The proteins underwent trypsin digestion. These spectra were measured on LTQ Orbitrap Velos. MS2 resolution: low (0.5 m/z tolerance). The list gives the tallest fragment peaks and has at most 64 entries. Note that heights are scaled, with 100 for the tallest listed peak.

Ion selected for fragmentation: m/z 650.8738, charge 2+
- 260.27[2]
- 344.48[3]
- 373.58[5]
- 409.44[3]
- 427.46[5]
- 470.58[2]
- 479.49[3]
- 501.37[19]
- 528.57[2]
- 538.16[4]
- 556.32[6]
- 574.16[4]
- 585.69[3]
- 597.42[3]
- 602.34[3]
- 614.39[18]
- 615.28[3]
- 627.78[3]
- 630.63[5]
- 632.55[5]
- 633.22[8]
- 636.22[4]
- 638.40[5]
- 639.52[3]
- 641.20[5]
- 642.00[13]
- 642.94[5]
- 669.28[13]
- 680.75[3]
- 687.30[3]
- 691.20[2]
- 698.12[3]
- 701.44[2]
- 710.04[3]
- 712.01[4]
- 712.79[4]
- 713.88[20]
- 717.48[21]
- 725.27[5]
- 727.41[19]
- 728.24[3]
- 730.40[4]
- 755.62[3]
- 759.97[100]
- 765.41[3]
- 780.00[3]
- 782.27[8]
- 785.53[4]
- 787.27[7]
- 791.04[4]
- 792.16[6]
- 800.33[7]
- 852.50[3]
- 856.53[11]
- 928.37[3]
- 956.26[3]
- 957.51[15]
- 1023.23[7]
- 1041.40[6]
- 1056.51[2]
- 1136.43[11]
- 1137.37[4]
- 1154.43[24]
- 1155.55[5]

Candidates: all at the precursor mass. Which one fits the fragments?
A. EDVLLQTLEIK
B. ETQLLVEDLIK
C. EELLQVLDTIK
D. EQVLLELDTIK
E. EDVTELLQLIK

E - EDVTELLQLIK.

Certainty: secure, 99%
Ion assignments: y2 +IK 260.27, y4 +QL 501.37, y5 +L 614.39, y6 +L 727.41, y7 +E 856.53, y8 +T 957.51, y9 +V 1056.51, b5 574.16, b6 +L 687.30, b7 +L 800.33, b8 +Q 928.37, b9 +L 1041.40, b10 +I 1154.43, y5-NH3 597.42, b6-H2O 669.28, b7-H2O 782.27, b10-H2O 1136.43, precursor-H2O(2+) 642.00, y5 isotope 615.28, y6 isotope 728.24, b10-H2O isotope 1137.37, b10 isotope 1155.55